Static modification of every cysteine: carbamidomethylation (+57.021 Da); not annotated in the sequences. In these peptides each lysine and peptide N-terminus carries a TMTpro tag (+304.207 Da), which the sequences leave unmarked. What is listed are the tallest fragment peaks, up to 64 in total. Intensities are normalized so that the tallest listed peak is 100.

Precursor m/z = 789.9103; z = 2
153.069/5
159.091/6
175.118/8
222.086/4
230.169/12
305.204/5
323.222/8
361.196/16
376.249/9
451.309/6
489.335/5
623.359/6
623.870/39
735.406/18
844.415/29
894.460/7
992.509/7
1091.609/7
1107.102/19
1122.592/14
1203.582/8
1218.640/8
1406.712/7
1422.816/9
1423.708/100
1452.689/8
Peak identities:
  175.118 y1
  361.196 y2
  844.415 y7
  1203.582 y10
  376.249 b1
  489.335 b2
  735.406 b4
  1218.640 b9
  159.091 imm. W
Candidates:
1. ALMDSLGPEWR	0.99
PTMs: only the fixed ones
Molecular formula: C64[13C]7H112N16[15N]2O20S
Calculated mass: 1577.8197 Da
Backbone bonds with an ion: 5 of 10
Source protein: Mitochondrial import receptor subunit TOM34 (TOMM34, Q15785)
Organism: Homo sapiens
Neutral mass: 1577.806 Da
Residues whose order the peaks leave open: M3-D4, S5-E9

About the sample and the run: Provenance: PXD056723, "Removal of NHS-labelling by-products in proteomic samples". Species in the dataset: Homo sapiens and Bos taurus. Recorded for this sample: strain: Expi293; material: cell line tryptic peptides; treatment: Tris quench. Peptides were produced with trypsin as the protease. Acquisition: HCD on Orbitrap Ascend.